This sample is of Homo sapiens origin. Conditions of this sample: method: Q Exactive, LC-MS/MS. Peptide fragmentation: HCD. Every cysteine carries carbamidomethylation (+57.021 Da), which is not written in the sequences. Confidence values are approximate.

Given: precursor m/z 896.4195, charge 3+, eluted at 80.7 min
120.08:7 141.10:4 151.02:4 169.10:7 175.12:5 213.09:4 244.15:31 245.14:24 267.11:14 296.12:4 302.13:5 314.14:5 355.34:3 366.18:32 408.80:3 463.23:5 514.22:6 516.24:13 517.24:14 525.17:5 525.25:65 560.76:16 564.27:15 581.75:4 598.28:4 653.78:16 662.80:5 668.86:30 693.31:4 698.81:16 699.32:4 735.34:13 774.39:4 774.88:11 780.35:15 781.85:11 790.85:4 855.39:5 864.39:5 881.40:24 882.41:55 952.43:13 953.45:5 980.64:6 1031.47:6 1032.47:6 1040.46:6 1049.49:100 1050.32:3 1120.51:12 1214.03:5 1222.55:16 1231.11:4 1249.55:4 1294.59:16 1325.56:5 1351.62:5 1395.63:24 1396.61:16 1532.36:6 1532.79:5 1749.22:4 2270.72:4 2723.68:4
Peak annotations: 1049.49 [y10], 525.25 [y10++], 366.18 [int. EHV], 881.40 [y8], 560.76 [y11++], 1222.55 [y23++], 564.27 [y5], 780.35 [y7], 517.24 [int. PSGQF], 267.11 [int. EH], 952.43 [y9], 516.24 [y10-H2O++], 1120.51 [y11], 781.85 [y15++], 120.08 [imm(F)], 169.10 [int. AP], 1032.47 [y10-NH3], 1031.47 [y10-H2O], 514.22 [int. PDTEA], 302.13 [int. TEA], 463.23 [y4], 314.14 [int. PDT], 1214.03 [y23-NH3++], 855.39 [y16++], 175.12 [y1], 141.10 [int. AP-CO], 296.12 [int. PDT-H2O], 693.31 [y6], 1249.55 [y12], 213.09 [int. PD]
Top candidate: SREHVPSGQFPDTEAPATSETSNSR, 99%
Chemical formula: C110H171N35O44
Precursor error: +5.5 ppm
Source protein: Starch-binding domain-containing protein 1 (STBD1, O95210)
Residues the ladder does not order: S1-R2, E3-Q9, P11-T13, S22-S24